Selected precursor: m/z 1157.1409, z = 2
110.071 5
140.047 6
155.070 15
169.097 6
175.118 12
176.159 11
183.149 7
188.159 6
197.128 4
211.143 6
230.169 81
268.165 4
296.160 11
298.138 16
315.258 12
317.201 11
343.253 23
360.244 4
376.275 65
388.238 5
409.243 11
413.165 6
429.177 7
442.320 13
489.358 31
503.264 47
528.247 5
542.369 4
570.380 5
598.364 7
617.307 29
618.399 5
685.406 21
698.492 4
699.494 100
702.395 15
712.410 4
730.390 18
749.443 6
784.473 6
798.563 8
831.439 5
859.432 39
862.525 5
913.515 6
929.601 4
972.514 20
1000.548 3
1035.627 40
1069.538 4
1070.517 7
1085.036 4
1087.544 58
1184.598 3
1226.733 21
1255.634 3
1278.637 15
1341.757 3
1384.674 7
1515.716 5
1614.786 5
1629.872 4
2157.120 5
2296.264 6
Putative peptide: [TMT6plex]-LVQDVESYDPILNPVLNR (prob. 99%)
PTMs: a TMT 6/10/11-plex tag on the N-terminus
Error: +4.0 ppm
Explained intensity: 27%
Measured neutral mass: 2312.267 Da
Order not fixed by the main ion series: Y8-D9, P10-L12, P14-N17
Fragment annotation:
y1+ 175.12
intact tag 230.17
a1+ 315.26
b1+ 343.25
b2+ 442.32
b3+ 570.38
y5+ 598.36
b4+ 685.41
y6+ 712.41
b5+ 784.47
b6+ 913.52
b7+ 1000.55
y9+ 1035.63
b9+ 1278.64

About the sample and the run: Sample source (organism): Nematostella vectensis. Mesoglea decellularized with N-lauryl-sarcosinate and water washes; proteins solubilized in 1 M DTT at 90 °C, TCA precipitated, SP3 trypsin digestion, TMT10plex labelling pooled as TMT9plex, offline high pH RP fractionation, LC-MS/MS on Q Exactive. The sample: material: decellularized mesoglea (extracellular matrix). Peptides were produced with trypsin as the protease. The mass spectrometer was Q Exactive.